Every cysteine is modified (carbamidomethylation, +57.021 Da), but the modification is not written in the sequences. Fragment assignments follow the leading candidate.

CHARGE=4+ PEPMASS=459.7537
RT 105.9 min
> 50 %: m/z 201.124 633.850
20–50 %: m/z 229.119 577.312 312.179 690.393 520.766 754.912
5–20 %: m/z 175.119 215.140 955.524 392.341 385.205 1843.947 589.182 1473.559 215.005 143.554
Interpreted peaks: y1+ 175.119, a2+ 201.124, b2+ 229.119, y2+ 312.179, y10+++ 385.205, y9++ 520.766, y10++ 577.312, y11++ 633.850, y12++ 690.393, y13++ 754.912
Peptide candidates:
1. DLVELLLSRGADIEHR | 0.99
Bond coverage: 8 of 15; Organism: Trichoplusia ni; Measured neutral mass: 1834.986 Da

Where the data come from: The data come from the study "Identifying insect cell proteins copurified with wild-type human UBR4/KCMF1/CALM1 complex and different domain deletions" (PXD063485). Organism of origin: Trichoplusia ni. Conditions of this sample: strain: High Five cells; material: purified recombinant human UBR4/KCMF1/CALM1 complex with copurified insect proteins; extract: HisTrap affinity and size-exclusion purification. The digestion used Asp-N. Fragment spectra were generated by HCD and measured on Orbitrap Exploris 480.